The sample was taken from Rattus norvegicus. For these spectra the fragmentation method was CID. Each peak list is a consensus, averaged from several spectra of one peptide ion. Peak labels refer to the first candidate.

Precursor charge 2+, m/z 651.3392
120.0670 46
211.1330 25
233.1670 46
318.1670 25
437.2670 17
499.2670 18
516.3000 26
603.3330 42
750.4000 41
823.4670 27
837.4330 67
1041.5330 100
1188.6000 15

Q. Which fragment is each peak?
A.
233.1670 → a2
499.2670 → y4-NH3
516.3000 → y4
603.3330 → y5
750.4000 → y6
837.4330 → y7
1041.5330 → y9
1188.6000 → y10

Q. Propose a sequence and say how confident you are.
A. LFGFSFSPLMR
ID confidence: 99%
Alternatives: none close

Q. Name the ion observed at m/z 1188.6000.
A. For m/z 1188.6000, the assignment is y10: the last 10 residues (FGFSFSPLMR), charge 1+.

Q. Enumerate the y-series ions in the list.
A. y4, y5, y6, y7, y9 and y10.

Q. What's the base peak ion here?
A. The ion y9 gives the peak at m/z 1041.5330; it corresponds to the last 9 residues (GFSFSPLMR), charge 1+.